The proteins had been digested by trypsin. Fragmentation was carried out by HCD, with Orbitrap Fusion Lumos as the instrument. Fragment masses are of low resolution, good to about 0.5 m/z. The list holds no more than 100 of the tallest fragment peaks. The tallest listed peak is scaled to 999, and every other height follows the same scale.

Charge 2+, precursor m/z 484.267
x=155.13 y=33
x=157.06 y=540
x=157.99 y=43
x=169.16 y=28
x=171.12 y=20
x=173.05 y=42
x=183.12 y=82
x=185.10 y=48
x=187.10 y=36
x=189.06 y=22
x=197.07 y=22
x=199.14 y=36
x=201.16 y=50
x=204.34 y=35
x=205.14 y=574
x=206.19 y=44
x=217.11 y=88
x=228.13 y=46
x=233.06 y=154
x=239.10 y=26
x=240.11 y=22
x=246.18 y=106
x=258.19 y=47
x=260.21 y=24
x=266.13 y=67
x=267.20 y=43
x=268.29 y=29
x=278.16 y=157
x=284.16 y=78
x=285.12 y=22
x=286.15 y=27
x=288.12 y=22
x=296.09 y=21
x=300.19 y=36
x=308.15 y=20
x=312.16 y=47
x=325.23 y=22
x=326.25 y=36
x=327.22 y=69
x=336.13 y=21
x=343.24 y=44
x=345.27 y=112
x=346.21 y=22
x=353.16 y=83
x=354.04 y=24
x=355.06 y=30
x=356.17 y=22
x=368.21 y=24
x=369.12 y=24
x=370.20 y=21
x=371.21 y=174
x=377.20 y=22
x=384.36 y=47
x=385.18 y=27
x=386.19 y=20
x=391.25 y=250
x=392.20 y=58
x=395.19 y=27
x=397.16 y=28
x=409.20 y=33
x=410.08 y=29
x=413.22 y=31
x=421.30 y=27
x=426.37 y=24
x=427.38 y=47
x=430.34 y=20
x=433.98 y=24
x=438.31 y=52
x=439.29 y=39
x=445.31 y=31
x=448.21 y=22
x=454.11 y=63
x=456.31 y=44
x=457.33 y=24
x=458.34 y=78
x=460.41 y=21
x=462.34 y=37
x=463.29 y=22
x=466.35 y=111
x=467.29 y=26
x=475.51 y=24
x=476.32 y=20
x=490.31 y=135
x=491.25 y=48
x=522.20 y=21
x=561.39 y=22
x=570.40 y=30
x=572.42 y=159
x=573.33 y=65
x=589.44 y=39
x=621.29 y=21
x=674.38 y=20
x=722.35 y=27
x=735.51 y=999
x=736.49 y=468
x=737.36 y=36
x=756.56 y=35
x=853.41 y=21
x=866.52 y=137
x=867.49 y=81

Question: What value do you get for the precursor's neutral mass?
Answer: 966.519 Da, calculated as (m/z − 1.00728) × 2.

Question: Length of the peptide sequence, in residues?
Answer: A total of 8 residues.

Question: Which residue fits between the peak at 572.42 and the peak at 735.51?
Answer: Measured gap 163.09 versus residue mass 163.06: a match to tyrosine (Y).

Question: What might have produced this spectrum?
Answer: TMYNIVVK
ID confidence: 99%
Alternative assignments: none

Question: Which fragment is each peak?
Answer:
205.14,a2
233.06,b2
246.18,y2
327.22,y3-H2O
345.27,y3
458.34,y4
572.42,y5
573.33,y5 13C
722.35,b6
735.51,y6
736.49,y6 13C
866.52,y7
867.49,y7 13C

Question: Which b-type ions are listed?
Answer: b2 and b6.

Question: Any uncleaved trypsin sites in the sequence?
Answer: Missed cleavages: none.

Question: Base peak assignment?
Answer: m/z 735.51 is labelled y6, which refers to the last 6 residues (YNIVVK), charge 1+.